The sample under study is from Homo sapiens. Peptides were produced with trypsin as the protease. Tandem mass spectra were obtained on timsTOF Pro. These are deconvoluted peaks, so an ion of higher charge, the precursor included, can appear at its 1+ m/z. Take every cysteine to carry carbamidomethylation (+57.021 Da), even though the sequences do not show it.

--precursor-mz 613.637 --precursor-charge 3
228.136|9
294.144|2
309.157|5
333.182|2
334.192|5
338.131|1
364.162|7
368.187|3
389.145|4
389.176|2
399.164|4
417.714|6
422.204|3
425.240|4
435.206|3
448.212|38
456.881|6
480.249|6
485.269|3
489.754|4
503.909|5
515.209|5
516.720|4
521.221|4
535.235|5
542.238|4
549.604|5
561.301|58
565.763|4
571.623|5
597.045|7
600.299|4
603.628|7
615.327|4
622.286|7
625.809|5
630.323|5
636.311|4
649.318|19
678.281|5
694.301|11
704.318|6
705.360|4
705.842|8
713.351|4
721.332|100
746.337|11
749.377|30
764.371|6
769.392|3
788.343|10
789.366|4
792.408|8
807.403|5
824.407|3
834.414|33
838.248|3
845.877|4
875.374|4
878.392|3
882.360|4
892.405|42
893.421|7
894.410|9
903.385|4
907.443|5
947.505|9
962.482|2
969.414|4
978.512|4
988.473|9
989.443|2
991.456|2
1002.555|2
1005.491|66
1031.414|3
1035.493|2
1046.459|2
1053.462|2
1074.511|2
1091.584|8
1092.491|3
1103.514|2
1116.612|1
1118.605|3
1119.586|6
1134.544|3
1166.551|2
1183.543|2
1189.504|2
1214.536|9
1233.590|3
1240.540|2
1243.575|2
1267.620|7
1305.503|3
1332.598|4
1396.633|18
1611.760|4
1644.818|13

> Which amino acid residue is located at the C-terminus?
Residue: arginine (R).

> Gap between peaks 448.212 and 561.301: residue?
They sit 113.089 apart, and that matches leucine or isoleucine (L/I) (residue mass 113.084).

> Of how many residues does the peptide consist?
15 residues long.

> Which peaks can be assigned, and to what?
ion	m/z
y3	333.18
y4	448.21
y5	561.30
y6	721.33
y7	834.41
y7++	417.71
y8	947.51
y13	1611.76
b2	228.14
b4	485.27
b5	600.30
b7	892.41
b8	1005.49
b6-NH3	746.34
b7-NH3	875.37
b8-NH3	988.47
internal-DYEL	521.22

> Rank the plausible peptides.
LNEKDYELLCLDGTR [high]

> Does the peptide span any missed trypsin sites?
1: after K4.

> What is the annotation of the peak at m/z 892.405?
The ion at m/z 892.405 is b7, corresponding to the first 7 residues (LNEKDYE), charge 1+.

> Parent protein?
Serotransferrin (TF, P02787), residues 573 to 587.

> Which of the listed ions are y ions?
y3, y4, y5, y6, y7, y8 and y13.